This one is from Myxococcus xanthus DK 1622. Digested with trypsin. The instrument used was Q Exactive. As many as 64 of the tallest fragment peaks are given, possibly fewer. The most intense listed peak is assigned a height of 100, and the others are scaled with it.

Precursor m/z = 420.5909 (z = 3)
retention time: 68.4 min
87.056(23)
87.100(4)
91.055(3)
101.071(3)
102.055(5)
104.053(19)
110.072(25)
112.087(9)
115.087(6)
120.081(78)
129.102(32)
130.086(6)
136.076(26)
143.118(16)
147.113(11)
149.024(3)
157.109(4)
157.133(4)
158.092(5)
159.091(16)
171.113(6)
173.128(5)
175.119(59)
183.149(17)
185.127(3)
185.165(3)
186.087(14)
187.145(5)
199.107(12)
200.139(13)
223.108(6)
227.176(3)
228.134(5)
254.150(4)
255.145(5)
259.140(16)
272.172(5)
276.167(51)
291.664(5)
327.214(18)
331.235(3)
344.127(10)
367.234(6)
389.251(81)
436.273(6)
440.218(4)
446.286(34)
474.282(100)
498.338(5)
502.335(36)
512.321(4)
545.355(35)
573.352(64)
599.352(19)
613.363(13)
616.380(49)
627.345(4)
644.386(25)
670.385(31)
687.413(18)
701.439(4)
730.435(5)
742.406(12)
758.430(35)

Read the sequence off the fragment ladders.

Precursor m/z = 420.5909, charge = 3+, neutral mass = 1258.751 Da.

y ladder as read from the C-terminus, with water plus a proton (19.018) as the base:
y1 175.119: +156.101 = R
y2 276.167: +101.048 = T
y3 389.251: +113.084 = L/I
y4 502.335: +113.084 = L/I
y5 616.380: +114.045 = N
y6 687.413: +71.033 = A
Last y ion to MH+: 572.35 = residues left unassigned

From a start of one proton (1.007), the b ions read from the N-terminal end:
b(n) 327.214: +326.207 = residues left unassigned
b(n) 474.282: +147.068 = F
b(n) 573.352: +99.070 = V
b(n) 644.386: +71.034 = A
b(n) 758.430: +114.044 = N

Result: [326.207]FVANLLTR, incomplete where a mass is shown. L is written for L/I.

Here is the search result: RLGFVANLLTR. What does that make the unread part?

The gap of 326.207 is RLG, calculated 326.207.
Whole peptide: calculated 1258.751 Da, measured 1258.751.

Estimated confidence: firm
Interpreted peaks:
mz,ion
87.056,imm. N
112.087,imm. R-NH3
120.081,imm. F
143.118,int(LG-CO)
157.109,y1-H2O
158.092,y1-NH3
171.113,int(LG)
175.119,y1
186.087,int(AN)
200.139,int(NL-CO)
227.176,int(LL)
228.134,int(NL)
259.140,y2-NH3
276.167,y2
327.214,b3
389.251,y3
446.286,a4
474.282,b4
502.335,y4
545.355,a5
573.352,b5
599.352,y5-NH3
616.380,y5
644.386,b6
670.385,y6-NH3
687.413,y6
730.435,a7
758.430,b7